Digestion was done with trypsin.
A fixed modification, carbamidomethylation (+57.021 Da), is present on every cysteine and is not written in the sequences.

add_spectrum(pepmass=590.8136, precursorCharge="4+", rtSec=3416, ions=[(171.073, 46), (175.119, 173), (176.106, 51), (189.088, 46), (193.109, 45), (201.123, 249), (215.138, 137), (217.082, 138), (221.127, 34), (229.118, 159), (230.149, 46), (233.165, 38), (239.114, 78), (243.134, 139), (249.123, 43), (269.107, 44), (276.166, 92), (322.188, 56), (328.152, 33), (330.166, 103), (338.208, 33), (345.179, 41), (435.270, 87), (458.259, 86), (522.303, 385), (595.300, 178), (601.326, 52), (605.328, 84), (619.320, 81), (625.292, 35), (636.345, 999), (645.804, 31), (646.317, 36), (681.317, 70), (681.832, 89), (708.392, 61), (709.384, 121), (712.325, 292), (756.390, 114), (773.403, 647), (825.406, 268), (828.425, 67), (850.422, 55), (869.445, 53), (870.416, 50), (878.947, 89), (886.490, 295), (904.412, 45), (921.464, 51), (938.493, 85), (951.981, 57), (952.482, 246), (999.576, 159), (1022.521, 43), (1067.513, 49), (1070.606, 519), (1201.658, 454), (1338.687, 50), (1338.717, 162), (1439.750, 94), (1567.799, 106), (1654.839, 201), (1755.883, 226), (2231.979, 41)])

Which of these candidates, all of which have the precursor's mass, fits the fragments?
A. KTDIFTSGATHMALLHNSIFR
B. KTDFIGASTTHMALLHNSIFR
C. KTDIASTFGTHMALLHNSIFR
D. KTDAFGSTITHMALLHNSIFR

A, peptide KTDIFTSGATHMALLHNSIFR. b and y ions matched: 26 for A, 21 for B, 21 for C and 19 for D.

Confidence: 90%
What each peak is: y1 at 175.119 | int TS at 189.088 | int SI at 201.123 | int TD at 217.082 | int FT-CO at 221.127 | int DI at 229.118 | b2 at 230.149 | int TH at 239.114 | int FT at 249.123 | int HM at 269.107 | y2 at 322.188 | b3-NH3 at 328.152 | int TDI at 330.166 | b3 at 345.179 | y3 at 435.270 | b4 at 458.259 | y4 at 522.303 | y10 2+ at 601.326 | b5 at 605.328 | y5-NH3 at 619.320 | y5 at 636.345 | b12 2+ at 645.804 | b13 2+ at 681.317 | y6-NH3 at 756.390 | y6 at 773.403 | b8 at 850.422 | y16-H2O 2+ at 869.445 | y7 at 886.490 | b9 at 921.464 | y17 2+ at 951.981 | y8 at 999.576 | b10 at 1022.521 | y9 at 1070.606 | y10 at 1201.658 | y11 at 1338.717 | y12 at 1439.750 | y14 at 1567.799 | y15 at 1654.839 | y16 at 1755.883